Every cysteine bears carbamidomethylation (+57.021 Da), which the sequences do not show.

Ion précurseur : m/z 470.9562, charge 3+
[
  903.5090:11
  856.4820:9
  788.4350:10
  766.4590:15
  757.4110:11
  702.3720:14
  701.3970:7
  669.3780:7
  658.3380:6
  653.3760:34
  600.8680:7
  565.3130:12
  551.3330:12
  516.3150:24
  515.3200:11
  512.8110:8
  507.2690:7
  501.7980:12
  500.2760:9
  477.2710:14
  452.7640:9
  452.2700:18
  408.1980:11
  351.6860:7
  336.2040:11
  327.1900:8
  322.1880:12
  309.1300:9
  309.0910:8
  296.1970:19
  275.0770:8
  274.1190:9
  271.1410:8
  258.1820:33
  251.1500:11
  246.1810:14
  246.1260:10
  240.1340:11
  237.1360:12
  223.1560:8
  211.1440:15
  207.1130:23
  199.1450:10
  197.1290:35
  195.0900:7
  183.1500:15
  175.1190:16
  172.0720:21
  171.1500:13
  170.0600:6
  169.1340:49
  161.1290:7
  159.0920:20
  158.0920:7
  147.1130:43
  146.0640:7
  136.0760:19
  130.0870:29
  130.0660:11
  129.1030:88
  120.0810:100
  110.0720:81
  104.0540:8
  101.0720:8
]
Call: LPVVVHLHGGGVVK
Match confidence: near certain
Modified residues: none; Chemical formula: C66H111N19O15; Monoisotopic mass: 1409.8507 Da; Bonds covered: 9 of 13; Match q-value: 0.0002; Protein match: Carboxylesterase type B domain-containing protein (NCU04930, V5IPT2)
Explained peaks: imm H = 110.07, y1-H2O = 129.10, y1-NH3 = 130.09, y1 = 147.11, int(GGG) = 172.07, a2 = 183.15, b2 = 211.14, y2 = 246.18, int(GGGV) = 271.14, int(PVV) = 296.20, int(HGGG) = 309.13, y7++ = 327.19, int(VVH) = 336.20, y9++ = 452.27, y10++ = 501.80, y6 = 516.32, y11++ = 551.33, y12++ = 600.87, y7 = 653.38, y8 = 766.46, y9 = 903.51

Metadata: The origin of the sample is Neurospora crassa. Sample details: strain: FGSC 2489; genotype: wild type; medium: Vogel's salts, pre-grown on 2% sucrose; treatment: D-galacturonic acid + L-rhamnose; dose: 1 mM each; time: 2 minute. enzyme=trypsin. What were the spectra measured on? Q Exactive.